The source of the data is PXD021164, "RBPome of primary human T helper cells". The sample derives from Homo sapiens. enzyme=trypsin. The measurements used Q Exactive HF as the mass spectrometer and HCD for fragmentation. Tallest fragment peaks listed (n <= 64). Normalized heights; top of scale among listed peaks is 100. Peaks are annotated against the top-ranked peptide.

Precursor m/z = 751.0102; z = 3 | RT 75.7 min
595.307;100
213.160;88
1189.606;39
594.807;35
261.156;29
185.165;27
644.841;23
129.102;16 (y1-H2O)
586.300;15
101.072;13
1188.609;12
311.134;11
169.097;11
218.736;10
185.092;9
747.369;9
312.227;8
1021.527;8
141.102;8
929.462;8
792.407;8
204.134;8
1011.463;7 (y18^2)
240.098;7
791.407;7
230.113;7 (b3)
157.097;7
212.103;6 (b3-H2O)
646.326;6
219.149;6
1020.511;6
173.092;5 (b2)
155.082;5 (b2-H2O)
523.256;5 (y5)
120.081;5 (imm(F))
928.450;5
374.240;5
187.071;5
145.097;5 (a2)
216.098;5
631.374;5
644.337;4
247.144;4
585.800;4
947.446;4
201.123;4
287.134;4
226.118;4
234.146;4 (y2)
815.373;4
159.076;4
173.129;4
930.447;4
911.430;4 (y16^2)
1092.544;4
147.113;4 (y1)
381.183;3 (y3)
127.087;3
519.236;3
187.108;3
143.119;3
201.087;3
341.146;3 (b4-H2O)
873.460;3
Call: ATGEADVEFVTH[Carbamidomethyl]EDAVAAM[Oxidation]SK, long shot; else ATGEADVEFVTHE[Carbamidomethyl]DAVAAM[Oxidation]SK, long shot; else ATGEADVEFVTHED[Carbamidomethyl]AVAAM[Oxidation]SK, long shot
The site of the modification is ambiguous.
Neutral mass: 2250.009 Da